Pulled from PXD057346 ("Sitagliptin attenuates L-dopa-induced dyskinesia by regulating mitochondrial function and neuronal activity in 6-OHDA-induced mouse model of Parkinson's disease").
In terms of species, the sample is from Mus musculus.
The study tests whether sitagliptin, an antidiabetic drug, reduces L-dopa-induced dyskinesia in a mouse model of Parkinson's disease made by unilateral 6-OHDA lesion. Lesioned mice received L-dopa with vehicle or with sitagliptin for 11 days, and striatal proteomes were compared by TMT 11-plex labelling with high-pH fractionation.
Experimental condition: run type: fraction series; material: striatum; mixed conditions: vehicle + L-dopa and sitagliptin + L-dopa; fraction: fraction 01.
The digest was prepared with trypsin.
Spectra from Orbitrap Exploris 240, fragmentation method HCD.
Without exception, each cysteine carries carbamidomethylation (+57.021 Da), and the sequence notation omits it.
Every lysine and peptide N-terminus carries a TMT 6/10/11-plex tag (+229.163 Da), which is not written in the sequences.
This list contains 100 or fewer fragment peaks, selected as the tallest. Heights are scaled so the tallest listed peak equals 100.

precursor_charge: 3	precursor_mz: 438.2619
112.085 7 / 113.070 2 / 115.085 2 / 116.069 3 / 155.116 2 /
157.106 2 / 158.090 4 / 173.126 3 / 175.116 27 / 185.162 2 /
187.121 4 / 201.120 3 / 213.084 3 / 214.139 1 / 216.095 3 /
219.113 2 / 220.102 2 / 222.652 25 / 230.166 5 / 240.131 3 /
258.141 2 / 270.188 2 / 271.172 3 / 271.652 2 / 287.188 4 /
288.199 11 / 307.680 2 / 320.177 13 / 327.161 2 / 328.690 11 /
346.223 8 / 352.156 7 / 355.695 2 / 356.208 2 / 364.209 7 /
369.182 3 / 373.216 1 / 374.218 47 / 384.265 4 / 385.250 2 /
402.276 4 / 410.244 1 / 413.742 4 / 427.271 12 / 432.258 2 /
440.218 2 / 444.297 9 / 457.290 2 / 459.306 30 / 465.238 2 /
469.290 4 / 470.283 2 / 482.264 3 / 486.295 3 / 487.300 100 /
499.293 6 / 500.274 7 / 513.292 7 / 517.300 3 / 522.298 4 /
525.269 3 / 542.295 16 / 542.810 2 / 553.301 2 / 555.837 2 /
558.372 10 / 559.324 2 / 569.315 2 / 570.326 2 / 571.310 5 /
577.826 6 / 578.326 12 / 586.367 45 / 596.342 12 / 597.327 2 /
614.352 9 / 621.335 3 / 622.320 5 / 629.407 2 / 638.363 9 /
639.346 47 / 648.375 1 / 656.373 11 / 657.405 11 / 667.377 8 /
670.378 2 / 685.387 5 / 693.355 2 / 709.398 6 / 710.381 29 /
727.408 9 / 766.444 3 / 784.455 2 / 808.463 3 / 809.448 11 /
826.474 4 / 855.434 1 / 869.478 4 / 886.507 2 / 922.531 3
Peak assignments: 175.116 -> y1; 288.199 -> y2; 444.297 -> y3; 222.652 -> y3 2+; 559.324 -> y4; 656.373 -> y5; 328.690 -> y5 2+; 727.408 -> y6; 364.209 -> y6 2+; 826.474 -> y7; 413.742 -> y7 2+; 470.283 -> y8 2+; 287.188 -> b1; 374.218 -> b2; 487.300 -> b3; 586.367 -> b4; 657.405 -> b5; 869.478 -> b7; 513.292 -> b8 2+; 157.106 -> y1-H2O; 158.090 -> y1-NH3; 270.188 -> y2-H2O; 271.172 -> y2-NH3; 427.271 -> y3-NH3; 214.139 -> y3-NH3 2+; 542.295 -> y4-NH3; 271.652 -> y4-NH3 2+; 638.363 -> y5-H2O; 639.346 -> y5-NH3; 320.177 -> y5-NH3 2+; 709.398 -> y6-H2O; 710.381 -> y6-NH3; 355.695 -> y6-NH3 2+; 808.463 -> y7-H2O; 809.448 -> y7-NH3; 922.531 -> y8-NH3; 356.208 -> b2-H2O; 469.290 -> b3-H2O; 346.223 -> a2; 459.306 -> a3; 558.372 -> a4; 629.407 -> a5; 432.258 -> prec-H2O 3+; 173.126 -> internal SL-CO; 201.120 -> internal SL; 213.084 -> internal PD; 369.182 -> internal PDR; 440.218 -> internal APDR; 482.264 -> internal PDRL; 112.085 -> immonium R-NH3; 230.166 -> intact tag
Peptide call: GSLVAPDRLR (prob. 99%)
Chemical formula: C54[13C]4H102N17[15N]O16
Monoisotopic mass: 1311.7826 Da
Precursor error: -14.2 ppm
Bond coverage: 9 of 9
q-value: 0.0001
From protein: Alanine--tRNA ligase, cytoplasmic (Aars1, Q8BGQ7)
Neutral mass: 1311.764 Da
Residues whose order the peaks leave open: none